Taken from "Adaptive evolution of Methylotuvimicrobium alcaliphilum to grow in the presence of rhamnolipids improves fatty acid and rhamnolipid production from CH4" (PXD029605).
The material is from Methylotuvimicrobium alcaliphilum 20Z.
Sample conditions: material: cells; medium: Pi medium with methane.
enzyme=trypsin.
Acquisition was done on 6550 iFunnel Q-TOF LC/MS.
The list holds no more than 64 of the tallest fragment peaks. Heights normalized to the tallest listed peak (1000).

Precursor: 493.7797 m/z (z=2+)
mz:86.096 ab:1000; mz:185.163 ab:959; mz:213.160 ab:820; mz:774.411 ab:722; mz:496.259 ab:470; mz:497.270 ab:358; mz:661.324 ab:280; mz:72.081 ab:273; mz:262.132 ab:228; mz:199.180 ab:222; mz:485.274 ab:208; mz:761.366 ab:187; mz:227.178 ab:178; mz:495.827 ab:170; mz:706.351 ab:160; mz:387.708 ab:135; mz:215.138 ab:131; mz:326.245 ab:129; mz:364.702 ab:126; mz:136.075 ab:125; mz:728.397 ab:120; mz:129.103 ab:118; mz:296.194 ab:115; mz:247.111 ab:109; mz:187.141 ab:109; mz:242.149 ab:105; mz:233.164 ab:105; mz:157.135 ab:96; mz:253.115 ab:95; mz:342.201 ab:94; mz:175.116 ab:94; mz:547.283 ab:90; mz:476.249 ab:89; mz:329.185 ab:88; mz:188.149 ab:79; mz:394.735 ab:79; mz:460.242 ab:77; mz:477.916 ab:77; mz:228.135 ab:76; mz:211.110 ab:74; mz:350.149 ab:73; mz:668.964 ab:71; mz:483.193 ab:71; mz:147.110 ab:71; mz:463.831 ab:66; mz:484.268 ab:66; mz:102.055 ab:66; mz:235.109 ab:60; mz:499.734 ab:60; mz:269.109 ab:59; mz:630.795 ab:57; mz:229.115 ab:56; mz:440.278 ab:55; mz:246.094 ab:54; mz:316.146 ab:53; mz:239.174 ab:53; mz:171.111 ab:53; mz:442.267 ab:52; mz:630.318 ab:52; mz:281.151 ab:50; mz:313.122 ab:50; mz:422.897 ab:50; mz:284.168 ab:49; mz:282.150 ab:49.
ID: LVLNSGEVR (0.90)
Modified residues: none | Formula: C42H75N13O14 | Mass error: -10.9 ppm | Intensity explained: 48% | Cleavages seen: 4 of 8 | From protein: Tol-Pal system protein TolB (tolB, G4ST25) | Residues: 416-424 | Measured neutral mass: 985.545 Da | Order not shown by the fragments: L1-V2, S5-V8
Fragment matches: [(175.116, "y1"), (547.283, "y5"), (661.324, "y6"), (774.411, "y7"), (387.708, "y7(2+)"), (213.160, "b2"), (326.245, "b3"), (440.278, "b4"), (185.163, "a2"), (485.274, "precursor-NH3(2+)"), (228.135, "int LN"), (72.081, "immonium V"), (86.096, "immonium L/I"), (102.055, "immonium E")]